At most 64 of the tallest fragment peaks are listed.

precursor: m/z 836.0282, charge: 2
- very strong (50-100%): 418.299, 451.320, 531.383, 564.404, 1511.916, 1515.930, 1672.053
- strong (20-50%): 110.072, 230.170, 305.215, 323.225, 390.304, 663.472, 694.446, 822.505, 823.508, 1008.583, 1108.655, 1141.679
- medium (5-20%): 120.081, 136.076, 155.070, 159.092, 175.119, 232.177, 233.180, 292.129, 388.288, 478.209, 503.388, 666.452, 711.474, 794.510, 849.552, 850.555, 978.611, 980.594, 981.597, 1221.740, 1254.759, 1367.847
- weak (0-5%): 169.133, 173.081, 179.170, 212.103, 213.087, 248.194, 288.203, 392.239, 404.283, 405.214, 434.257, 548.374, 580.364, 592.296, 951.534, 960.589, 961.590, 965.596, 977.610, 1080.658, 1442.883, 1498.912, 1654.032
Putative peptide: (tmtpro)-LIYQWVLK(tmtpro), 99%
Mods: a TMTpro tag on the N-terminus and a TMTpro tag on K8
Error: +0.1 ppm
Matched intensity: 50%
Backbone bonds with an ion: 7 of 7
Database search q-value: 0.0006
Protein match: Vacuolar protein-sorting-associated protein 25 (VPS25, A0A9F2WFS6)
Residues: 109-116
Precursor neutral mass: 1670.042 Da
Order not shown by the fragments: none
Interpreted peaks: 418.299 [b1], 451.320 [y1], 531.383 [b2], 564.404 [y2], 305.215 [intact tag], 1008.583 [b5], 694.446 [b3], 663.472 [y3], 822.505 [b4], 390.304 [a1], 849.552 [y4], 136.076 [Y immonium], 794.510 [a4], 666.452 [a3], 503.388 [a2], 980.594 [a5], 159.092 [W immonium], 292.129 [internal YQ], 478.209 [internal YQW], 961.590 [y5-NH3 13C], 977.610 [y5], 960.589 [y5-NH3], 405.214 [internal IYQ]

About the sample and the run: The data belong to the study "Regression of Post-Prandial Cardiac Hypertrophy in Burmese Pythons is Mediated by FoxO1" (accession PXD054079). The sample was taken from Python bivittatus. Protease for the digest: trypsin. Instrument used: Q Exactive HF-X. These are deconvoluted peaks, so an ion of higher charge, the precursor included, can appear at its 1+ m/z.